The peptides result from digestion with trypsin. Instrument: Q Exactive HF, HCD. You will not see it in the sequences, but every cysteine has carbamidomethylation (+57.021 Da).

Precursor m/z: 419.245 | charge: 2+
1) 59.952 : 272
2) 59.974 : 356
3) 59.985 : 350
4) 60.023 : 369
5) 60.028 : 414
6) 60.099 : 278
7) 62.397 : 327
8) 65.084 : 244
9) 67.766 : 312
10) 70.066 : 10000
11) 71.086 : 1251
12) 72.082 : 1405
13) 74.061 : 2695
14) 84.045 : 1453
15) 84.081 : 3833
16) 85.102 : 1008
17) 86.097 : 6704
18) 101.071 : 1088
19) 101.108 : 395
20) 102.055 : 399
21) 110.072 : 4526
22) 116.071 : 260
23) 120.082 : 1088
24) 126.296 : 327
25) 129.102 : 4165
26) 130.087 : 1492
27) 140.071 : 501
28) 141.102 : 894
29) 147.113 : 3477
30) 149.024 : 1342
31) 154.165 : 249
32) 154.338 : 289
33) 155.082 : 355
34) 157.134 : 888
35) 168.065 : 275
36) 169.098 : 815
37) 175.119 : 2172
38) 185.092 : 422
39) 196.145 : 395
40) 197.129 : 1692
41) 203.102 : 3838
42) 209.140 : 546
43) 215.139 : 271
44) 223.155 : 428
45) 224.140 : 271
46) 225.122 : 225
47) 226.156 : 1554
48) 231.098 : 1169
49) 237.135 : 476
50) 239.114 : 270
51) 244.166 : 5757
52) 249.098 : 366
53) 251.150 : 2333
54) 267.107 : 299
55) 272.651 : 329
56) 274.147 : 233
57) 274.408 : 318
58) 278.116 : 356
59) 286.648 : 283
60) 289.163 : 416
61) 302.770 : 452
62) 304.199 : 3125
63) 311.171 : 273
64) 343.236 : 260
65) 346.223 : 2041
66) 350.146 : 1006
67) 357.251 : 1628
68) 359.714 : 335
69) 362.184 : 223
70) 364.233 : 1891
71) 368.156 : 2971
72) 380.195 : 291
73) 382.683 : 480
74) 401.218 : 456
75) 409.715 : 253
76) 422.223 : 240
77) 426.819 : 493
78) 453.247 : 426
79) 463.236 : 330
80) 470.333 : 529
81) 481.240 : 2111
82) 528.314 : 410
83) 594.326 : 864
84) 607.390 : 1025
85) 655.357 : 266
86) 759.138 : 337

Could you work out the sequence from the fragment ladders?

Converting the precursor at m/z 419.245 (2+) to neutral mass gives 836.475 Da.

The y-ion series, read from the C-terminus, with a start of 19.018 (water plus a proton):
y1 147.113: +128.095 = K
y2 244.166: +97.053 = P
y3 357.251: +113.085 = L/I
y4 470.333: +113.082 = L/I
y5 607.390: +137.057 = H
The last y ion falls 230.09 short of MH+, which corresponds to maybe E + T, or M + V; order not shown

Here is the b series, read from the N-terminus and starting from a proton (1.007):
b2 231.098: +230.091 = maybe E + T, or M + V; order not shown
b3 368.156: +137.058 = H
b4 481.240: +113.084 = L/I
b5 594.326: +113.086 = L/I
Last b ion to whole peptide (MH+, less water): 225.15 = maybe K + P; order not shown

Partial sequence: [230.091]HLLPK. L stands for leucine or isoleucine, which have the same mass.

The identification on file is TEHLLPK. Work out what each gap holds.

- TE: calculated 230.090, observed 230.091
The whole peptide comes to 836.476 Da, against 836.475 measured.

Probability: 99%
Peak assignments: immonium P = 70.066, immonium L/I = 86.097, y(2) = 244.166, immonium H = 110.072, y(1)-H2O = 129.102, a(2) = 203.102, immonium K-NH3 = 84.081, y(1) = 147.113, y(5)++ = 304.199, b(3) = 368.156, a(1) = 74.061, internal HL = 251.150, b(4) = 481.240, internal HLL = 364.233, y(3) = 357.251, y(2)-H2O = 226.156, y(1)-NH3 = 130.087, immonium E-H2O = 84.045, b(2) = 231.098, y(5) = 607.390, b(3)-H2O = 350.146, b(5) = 594.326, y(4) = 470.333, internal HL-CO = 223.155, a(4) = 453.247, immonium E = 102.055, immonium K = 101.108, internal EH-H2O = 249.098, y(6)-H2O++ = 359.714, internal EH = 267.107, internal EHL = 380.195, internal EH-CO = 239.114, internal EHL-H2O = 362.184